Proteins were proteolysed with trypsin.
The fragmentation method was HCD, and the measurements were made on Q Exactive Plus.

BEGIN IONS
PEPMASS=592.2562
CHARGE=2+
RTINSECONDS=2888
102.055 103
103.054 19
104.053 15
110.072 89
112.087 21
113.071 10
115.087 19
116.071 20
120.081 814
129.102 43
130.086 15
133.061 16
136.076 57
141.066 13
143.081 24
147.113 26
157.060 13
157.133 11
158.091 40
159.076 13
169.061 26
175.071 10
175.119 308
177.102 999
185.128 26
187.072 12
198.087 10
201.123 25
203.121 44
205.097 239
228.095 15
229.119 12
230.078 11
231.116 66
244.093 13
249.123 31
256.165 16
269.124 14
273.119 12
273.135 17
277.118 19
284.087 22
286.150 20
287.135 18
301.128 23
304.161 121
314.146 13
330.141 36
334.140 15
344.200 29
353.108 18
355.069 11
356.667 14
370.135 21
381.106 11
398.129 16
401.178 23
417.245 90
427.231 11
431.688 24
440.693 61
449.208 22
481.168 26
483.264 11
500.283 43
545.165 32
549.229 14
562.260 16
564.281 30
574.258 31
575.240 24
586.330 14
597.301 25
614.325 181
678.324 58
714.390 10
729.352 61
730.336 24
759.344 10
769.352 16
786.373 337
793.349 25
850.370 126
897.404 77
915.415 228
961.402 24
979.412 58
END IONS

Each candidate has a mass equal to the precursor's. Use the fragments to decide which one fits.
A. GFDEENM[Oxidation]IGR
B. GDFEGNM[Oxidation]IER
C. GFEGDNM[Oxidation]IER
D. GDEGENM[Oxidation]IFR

Answer: C
b and y ions matched to peaks: 3 for A, 5 for B, 10 for C and 1 for D.

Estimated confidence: 99%
Fragment assignments: 102.055 [imm E] | 104.053 [imm M] | 112.087 [imm R-NH3] | 120.081 [imm F] | 158.091 [y1-NH3] | 159.076 [internal-EG-CO] | 169.061 [internal-EG-H2O] | 175.119 [y1] | 177.102 [a2] | 187.072 [internal-EG] | 205.097 [b2] | 230.078 [internal-DN] | 249.123 [internal-FE-CO] | 277.118 [internal-FE] | 286.150 [y2-H2O] | 287.135 [y2-NH3] | 304.161 [y2] | 334.140 [b3] | 417.245 [y3] | 500.283 [y4-CH4SO] | 564.281 [y4] | 614.325 [y5-CH4SO] | 678.324 [y5] | 729.352 [y6-CH4SO] | 786.373 [y7-CH4SO] | 793.349 [y6] | 850.370 [y7] | 915.415 [y8-CH4SO] | 961.402 [y8-H2O] | 979.412 [y8]